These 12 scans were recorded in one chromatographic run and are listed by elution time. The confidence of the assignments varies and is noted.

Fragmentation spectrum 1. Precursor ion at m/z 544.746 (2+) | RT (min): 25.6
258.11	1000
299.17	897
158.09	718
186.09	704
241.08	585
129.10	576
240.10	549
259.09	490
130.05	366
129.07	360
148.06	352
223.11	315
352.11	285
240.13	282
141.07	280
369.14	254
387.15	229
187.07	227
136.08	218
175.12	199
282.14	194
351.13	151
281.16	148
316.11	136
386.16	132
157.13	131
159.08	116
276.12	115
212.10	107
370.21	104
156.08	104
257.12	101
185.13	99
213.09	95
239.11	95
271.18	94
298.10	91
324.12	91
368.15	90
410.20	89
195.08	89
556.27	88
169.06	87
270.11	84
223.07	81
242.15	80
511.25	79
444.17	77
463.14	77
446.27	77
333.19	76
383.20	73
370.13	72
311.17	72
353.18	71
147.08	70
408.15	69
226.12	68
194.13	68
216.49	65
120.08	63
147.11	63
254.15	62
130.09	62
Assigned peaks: 129.07 int AG, 130.05 y1-H2O, 148.06 y1, 157.13 int AL-CO, 158.09 a2, 159.08 int GE-CO, 169.06 b2-NH3, 185.13 int AL, 186.09 b2, 187.07 int GE, 242.15 int LAG, 257.12 int QQ, 258.11 y2-H2O, 259.09 y2-NH3, 271.18 a3, 276.12 y2, 281.16 b3-H2O, 282.14 b3-NH3, 298.10 int GEE-H2O, 299.17 b3, 316.11 int GEE, 353.18 b4-NH3, 370.21 b4, 386.16 y3-H2O, 387.15 y3-NH3, 410.20 b5-NH3, 444.17 int GEEQ, 556.27 b6
Rank 1: NALAGEEQQE 90%

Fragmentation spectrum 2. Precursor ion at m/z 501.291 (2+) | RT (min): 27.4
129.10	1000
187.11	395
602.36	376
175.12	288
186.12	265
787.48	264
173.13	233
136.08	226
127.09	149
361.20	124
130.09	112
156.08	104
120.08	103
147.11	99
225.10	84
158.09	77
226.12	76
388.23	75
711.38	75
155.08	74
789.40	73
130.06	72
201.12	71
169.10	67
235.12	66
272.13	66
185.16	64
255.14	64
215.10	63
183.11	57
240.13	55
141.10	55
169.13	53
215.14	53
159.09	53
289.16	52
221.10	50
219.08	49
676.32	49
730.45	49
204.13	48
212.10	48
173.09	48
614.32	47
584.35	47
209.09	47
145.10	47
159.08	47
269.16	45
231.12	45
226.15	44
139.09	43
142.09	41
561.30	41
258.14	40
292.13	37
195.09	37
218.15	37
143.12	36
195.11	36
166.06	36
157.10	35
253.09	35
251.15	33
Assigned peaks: 158.09 y1-NH3, 175.12 y1, 187.11 a2, 215.10 b2, 272.13 y2-NH3, 289.16 y2, 388.23 y3, 584.35 y5-H2O, 602.36 y5, 730.45 y6, 787.48 y7
Rank 1: DVGKTLVNR 90%

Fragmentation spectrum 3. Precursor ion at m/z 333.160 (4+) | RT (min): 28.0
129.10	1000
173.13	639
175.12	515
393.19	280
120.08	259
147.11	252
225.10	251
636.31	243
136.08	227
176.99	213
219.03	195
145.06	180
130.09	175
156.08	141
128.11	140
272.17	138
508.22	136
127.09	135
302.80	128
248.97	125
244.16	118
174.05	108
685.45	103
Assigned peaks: none made
Rank 1: unknown

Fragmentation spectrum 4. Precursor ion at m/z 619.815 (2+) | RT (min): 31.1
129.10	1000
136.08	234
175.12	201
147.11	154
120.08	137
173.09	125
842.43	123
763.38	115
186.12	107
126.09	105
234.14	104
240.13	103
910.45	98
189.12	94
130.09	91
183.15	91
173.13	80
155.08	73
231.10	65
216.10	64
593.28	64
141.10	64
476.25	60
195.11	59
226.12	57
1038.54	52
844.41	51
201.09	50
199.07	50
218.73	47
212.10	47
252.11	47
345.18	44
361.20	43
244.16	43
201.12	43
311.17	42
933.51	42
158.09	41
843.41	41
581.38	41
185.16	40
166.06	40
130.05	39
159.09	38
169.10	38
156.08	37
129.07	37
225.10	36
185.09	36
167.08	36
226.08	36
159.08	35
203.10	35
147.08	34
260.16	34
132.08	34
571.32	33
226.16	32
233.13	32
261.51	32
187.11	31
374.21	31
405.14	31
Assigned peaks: 120.08 imm F, 129.10 y1-H2O, 130.09 y1-NH3, 147.11 y1, 173.09 a2, 201.09 b2, 234.14 y2, 311.17 b3-H2O, 345.18 y3-H2O, 374.21 b7++, 476.25 b4, 593.28 y5, 763.38 y7, 910.45 y8, 1038.54 y9
Rank 1: AEKFGITEESK 95%

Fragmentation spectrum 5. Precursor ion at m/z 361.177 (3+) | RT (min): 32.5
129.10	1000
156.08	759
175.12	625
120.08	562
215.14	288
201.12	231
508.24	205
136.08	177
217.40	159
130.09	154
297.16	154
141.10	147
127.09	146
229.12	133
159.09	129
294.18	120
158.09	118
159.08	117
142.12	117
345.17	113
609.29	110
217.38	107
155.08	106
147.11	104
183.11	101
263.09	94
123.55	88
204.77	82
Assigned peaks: none made
Rank 1: no peptide assigned

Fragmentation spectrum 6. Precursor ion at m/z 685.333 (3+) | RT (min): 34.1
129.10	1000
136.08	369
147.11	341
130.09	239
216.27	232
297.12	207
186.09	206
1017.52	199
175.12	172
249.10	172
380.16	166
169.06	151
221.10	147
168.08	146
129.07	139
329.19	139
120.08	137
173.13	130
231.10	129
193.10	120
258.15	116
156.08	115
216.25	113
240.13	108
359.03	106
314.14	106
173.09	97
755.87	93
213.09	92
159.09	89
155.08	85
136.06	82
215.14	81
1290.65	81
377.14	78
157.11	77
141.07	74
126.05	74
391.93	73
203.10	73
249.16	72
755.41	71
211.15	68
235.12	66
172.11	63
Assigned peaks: 129.10 y1-H2O, 130.09 y1-NH3, 136.08 imm Y, 147.11 y1, 168.08 b2-H2O, 169.06 b2-NH3, 186.09 b2, 258.15 y2-NH3, 297.12 b3-NH3, 314.14 b3, 755.87 y14++, 1017.52 y9, 1290.65 y12
Rank 1: QGQTEGYSSVSLREGEAQK 90%

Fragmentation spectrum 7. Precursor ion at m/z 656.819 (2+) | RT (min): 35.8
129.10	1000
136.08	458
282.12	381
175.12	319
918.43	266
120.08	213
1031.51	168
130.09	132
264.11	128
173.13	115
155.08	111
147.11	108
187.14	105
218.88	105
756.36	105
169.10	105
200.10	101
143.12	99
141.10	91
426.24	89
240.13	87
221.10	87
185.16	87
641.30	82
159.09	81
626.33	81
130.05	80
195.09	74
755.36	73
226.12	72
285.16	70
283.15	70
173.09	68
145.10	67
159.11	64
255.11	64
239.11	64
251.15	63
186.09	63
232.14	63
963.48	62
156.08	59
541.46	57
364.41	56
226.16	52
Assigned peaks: 136.08 imm Y, 264.11 b3-H2O, 282.12 b3, 426.24 y4, 626.33 y6, 755.36 y7, 918.43 y8, 1031.51 y9
Rank 1: SGHLYEAEGPRP 90%

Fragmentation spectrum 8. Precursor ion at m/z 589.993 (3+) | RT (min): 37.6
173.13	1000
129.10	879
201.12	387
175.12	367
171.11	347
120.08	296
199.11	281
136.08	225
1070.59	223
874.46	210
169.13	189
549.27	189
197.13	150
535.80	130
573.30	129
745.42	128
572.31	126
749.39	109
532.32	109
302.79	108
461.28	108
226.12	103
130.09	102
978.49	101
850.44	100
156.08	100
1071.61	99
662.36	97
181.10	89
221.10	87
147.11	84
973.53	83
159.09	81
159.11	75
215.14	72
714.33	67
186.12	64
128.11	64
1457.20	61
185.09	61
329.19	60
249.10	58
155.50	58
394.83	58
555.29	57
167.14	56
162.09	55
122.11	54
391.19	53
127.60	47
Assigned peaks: 173.13 a2, 175.12 y1, 201.12 b2, 532.32 y4, 535.80 y9++, 745.42 y6, 874.46 y7, 973.53 y8, 1070.59 y9
Rank 1: SLTPTPTPVENVQTKR 90%

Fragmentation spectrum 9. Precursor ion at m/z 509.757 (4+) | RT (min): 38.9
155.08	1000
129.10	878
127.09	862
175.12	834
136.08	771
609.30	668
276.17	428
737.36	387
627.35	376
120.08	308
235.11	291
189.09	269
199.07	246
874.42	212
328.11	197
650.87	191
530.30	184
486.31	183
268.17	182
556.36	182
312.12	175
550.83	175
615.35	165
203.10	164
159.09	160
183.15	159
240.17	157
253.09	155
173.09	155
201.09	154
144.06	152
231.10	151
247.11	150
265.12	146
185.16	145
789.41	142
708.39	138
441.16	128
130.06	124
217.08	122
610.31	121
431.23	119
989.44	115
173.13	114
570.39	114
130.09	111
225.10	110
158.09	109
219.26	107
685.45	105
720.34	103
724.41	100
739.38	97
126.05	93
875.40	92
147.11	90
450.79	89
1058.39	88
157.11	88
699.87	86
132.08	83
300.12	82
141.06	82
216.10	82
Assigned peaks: 136.08 imm Y, 157.11 y1-H2O, 158.09 y1-NH3, 175.12 y1, 201.09 a2, 312.12 b3-H2O, 441.16 b4-H2O, 450.79 y7++, 486.31 y8++, 550.83 y9++, 570.39 y4-NH3, 615.35 y10++, 650.87 y11++, 789.41 y13++
Rank 1: (+42.01)-ADTEYNAEEAAEIKKRR 90%

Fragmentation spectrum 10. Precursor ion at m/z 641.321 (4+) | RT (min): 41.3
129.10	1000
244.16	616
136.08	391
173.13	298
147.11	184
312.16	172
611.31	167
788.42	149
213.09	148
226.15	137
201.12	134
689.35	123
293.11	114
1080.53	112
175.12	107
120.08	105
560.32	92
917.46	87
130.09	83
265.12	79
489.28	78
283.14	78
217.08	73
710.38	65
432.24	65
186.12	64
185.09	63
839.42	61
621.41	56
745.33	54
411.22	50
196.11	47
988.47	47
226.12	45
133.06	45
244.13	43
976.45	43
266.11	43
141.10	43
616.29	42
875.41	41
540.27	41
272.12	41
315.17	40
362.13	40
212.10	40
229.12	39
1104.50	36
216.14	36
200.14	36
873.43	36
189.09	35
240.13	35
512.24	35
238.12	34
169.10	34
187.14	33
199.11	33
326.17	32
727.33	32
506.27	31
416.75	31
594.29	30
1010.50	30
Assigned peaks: 129.10 y1-H2O, 130.09 y1-NH3, 136.08 imm Y, 147.11 y1, 226.15 y2-H2O, 244.16 y2, 272.12 int AEA, 283.14 b3-NH3, 312.16 int PDV, 315.17 int AKD, 411.22 int PDVV, 512.24 b5, 540.27 int PDVVE, 594.29 b6-NH3, 611.31 b6, 710.38 b7, 839.42 b8
Rank 1: NGKPDVVEYSEIDKETAEAKDPK 90%
Likely co-fragmented peptide: TVYEVEAGGSIR/2 at m/z 640.83, with 175.12 y1, 201.12 b2, 489.28 y5, 689.35 y7, 788.42 y8, 917.46 y9

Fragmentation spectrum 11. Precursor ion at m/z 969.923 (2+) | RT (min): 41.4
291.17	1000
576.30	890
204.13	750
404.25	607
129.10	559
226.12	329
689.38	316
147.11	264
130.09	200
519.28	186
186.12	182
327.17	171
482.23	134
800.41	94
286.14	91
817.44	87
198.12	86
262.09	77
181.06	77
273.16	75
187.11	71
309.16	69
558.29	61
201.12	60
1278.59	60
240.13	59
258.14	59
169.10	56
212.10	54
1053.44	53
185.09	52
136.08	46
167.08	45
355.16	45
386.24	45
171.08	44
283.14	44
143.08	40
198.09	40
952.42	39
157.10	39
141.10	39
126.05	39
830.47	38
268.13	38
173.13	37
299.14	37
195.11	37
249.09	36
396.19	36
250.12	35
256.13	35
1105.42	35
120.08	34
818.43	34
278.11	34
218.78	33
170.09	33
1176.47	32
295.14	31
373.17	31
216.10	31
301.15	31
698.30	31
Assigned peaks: none made
Rank 1: unidentified

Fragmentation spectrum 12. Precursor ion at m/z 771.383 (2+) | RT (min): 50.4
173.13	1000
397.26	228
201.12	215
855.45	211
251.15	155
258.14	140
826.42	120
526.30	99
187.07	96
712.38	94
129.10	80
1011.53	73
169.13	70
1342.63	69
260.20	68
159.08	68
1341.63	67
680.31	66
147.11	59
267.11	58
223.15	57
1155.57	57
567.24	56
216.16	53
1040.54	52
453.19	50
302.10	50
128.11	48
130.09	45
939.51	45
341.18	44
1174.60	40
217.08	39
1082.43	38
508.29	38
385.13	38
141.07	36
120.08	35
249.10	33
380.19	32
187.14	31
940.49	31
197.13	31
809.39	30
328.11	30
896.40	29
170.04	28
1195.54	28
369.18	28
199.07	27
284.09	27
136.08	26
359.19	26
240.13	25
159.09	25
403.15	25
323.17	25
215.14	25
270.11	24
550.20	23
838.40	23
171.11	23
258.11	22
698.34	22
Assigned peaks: none made
Rank 1: none found

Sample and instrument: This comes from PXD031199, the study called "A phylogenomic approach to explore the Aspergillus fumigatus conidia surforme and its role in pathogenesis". Sample details: material: conidial surface peptides (trypsin shaving); medium: potato dextrose agar. The peptides come from proteins digested with trypsin. MS used: Q Exactive HF.